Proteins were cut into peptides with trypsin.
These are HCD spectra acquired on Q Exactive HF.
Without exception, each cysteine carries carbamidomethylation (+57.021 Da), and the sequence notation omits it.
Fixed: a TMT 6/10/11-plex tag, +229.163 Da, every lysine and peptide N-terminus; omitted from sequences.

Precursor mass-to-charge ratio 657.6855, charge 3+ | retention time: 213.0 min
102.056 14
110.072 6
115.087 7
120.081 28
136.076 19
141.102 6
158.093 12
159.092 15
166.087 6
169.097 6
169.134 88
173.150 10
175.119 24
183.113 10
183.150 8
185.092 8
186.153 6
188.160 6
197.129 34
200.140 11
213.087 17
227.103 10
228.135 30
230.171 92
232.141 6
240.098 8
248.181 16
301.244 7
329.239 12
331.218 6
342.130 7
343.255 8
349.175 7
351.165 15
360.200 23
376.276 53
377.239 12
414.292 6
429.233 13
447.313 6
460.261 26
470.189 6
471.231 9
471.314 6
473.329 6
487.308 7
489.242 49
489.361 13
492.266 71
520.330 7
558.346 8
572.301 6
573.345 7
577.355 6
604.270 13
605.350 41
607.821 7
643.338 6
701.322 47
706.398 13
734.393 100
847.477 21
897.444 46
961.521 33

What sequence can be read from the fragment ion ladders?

In neutral form, the 3+ precursor at m/z 657.6855 has a mass of 1970.035 Da.

For the y series, read from the C-terminus and start from water plus a proton (19.018):
y1 175.119: +156.101 = R
y2 232.141: +57.022 = G
y3 360.200: +128.059 = Q
y4 489.242: +129.042 = E
y5 604.270: +115.028 = D
y6 701.322: +97.052 = P
y8 897.444: +196.122 = a gap (could be P + V, in either order)
Last y -> MH+ (whole peptide): 1073.60 = an unread stretch

The b series goes from the N-terminus, and its starting value is a proton (1.007):
b1 377.239: +376.232 = F with the terminal +229.16
b2 492.266: +115.027 = D
b3 605.350: +113.084 = L/I
b4 734.393: +129.043 = E
b5 847.477: +113.084 = L/I
b6 961.521: +114.044 = N

Across the two ladders, b 961.521 to the complement of y 897.444: 113.08 = L/I

These singly charged ions give only part of the sequence: FDLELNL<196.122>PDEQGR. Mass does not tell L from I, so L stands for either.

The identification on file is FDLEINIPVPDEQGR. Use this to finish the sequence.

PV accounts for the 196.122 gap (calc. 196.121).
The peptide's calculated mass is 1970.031 Da.

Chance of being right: 99%
Fragment assignments: b4 at 734.393 | whole tag at 230.171 | internal PV-CO at 169.134 | b2 at 492.266 | y4 at 489.242 | y6 at 701.322 | y8 at 897.444 | b3 at 605.350 | internal PV at 197.129 | b6 at 961.521 | internal IN at 228.135 | immonium F at 120.081 | y1 at 175.119 | y3 at 360.200 | b5 at 847.477 | internal PD at 213.087 | y6^2+ at 351.165 | immonium E at 102.056 | a4 at 706.398 | y5 at 604.270 | b1 at 377.239 | y1-NH3 at 158.093 | internal IN-CO at 200.140 | y4-H2O at 471.231 | internal PD-CO at 185.092 | internal PDE at 342.130 | internal PDEQ at 470.189 | a3 at 577.355 | y2 at 232.141